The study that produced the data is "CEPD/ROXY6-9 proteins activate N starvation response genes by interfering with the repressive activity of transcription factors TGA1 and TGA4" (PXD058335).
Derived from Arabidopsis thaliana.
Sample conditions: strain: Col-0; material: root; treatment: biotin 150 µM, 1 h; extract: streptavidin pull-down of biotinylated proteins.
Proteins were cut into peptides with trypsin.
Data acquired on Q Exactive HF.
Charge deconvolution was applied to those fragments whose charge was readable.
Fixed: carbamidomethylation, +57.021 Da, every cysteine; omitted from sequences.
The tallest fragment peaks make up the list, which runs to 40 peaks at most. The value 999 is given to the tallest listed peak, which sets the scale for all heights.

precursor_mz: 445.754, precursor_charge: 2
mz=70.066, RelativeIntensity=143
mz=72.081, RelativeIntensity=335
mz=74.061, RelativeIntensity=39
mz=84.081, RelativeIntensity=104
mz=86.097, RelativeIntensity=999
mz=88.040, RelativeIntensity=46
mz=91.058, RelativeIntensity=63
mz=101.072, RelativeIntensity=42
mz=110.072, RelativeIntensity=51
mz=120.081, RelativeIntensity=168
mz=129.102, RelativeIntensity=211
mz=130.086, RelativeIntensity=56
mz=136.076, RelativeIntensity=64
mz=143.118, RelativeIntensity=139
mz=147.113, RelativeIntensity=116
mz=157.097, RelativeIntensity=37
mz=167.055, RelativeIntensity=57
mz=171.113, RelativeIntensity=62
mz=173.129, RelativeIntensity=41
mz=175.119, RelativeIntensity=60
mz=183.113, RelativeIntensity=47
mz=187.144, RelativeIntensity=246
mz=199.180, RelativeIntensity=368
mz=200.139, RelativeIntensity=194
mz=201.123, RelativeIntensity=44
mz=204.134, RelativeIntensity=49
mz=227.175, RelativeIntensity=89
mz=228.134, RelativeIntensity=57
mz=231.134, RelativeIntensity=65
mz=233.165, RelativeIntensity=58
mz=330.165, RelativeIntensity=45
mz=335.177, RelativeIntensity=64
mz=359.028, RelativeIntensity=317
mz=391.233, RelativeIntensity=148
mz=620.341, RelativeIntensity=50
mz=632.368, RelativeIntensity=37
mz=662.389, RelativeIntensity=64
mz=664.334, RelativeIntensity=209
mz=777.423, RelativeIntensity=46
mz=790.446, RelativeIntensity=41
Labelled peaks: 84.08 = K-NH3 immonium; 86.10 = L/I immonium; 129.10 = y1-H2O; 130.09 = y1-NH3; 147.11 = y1; 199.18 = a2; 204.13 = y2; 227.18 = b2; 330.17 = SLE internal; 335.18 = y3; 664.33 = y6; 777.42 = y7
Best match: LLSLEMGK (prob. 99%)
Modified residues: none
Chemical formula: C39H71N9O12S
Calculated mass: 889.4943 Da
Intensity explained: 46%
Source protein: Aldehyde dehydrogenase family 7 member B4 (ALDH7B4, Q9SYG7)
Location: 101-108
Protein's organism: Arabidopsis thaliana
Neutral mass: 889.493 Da